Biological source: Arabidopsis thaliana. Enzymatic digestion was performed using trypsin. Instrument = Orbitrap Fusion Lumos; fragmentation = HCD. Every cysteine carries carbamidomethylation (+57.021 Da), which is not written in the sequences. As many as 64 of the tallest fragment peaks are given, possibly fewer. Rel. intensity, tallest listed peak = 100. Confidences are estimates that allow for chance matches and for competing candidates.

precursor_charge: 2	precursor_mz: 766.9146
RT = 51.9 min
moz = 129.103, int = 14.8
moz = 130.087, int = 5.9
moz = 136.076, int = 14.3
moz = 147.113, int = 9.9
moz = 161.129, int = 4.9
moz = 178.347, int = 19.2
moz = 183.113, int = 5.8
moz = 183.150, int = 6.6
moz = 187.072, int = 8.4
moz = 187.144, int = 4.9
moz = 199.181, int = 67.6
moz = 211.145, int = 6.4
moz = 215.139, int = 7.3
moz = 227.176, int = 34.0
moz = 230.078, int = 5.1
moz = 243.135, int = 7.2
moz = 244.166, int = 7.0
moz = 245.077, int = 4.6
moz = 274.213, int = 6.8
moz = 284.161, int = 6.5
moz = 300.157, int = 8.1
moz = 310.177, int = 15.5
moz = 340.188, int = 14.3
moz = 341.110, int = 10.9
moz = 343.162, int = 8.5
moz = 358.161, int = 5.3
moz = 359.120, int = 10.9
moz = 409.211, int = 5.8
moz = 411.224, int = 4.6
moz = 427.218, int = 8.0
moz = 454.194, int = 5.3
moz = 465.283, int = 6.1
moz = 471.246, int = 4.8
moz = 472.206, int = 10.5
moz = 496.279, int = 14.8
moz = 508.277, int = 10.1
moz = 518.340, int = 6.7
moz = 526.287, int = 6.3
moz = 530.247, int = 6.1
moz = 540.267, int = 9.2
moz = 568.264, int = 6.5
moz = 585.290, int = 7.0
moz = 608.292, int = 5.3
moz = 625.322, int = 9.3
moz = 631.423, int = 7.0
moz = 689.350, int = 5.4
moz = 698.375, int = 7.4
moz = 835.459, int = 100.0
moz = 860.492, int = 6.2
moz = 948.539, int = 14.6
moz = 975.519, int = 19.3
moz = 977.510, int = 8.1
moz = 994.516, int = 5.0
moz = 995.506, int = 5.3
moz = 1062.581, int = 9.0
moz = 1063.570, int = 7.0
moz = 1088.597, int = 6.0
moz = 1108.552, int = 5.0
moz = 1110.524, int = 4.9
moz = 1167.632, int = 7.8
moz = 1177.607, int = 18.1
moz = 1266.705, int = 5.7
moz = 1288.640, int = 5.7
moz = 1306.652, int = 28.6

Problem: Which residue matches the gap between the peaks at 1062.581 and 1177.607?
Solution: Gap: 115.026 | Match: aspartate (D) | Residue mass: 115.027

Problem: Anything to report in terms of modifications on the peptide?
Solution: No, nothing to report.

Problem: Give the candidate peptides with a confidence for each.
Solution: LLEDNLPLESVYK (confidence 99%)

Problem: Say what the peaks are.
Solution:
835.46: y(7)
199.18: a(2)
227.18: b(2)
1306.65: y(11)
1177.61: y(10)
310.18: y(2)
129.10: y(1)-H2O
496.28: y(4)
948.54: y(8)
340.19: internal-PLE
136.08: Imm-Y
341.11: internal-EDN-H2O
359.12: internal-EDN
472.21: internal-LEDN
147.11: y(1)
625.32: y(5)
1062.58: y(9)
343.16: internal-DNL
427.22: internal-PLES
698.38: b(6)
215.14: internal-LE-CO
243.14: internal-LE
585.29: b(5)
183.15: internal-LP-CO
568.26: b(5)-NH3
211.15: internal-LP
526.29: internal-PLESV
130.09: y(1)-NH3
1288.64: y(11)-H2O
689.35: internal-PLESVY
358.16: internal-LED
608.29: y(5)-NH3
230.08: internal-DN
471.25: b(4)
245.08: internal-ED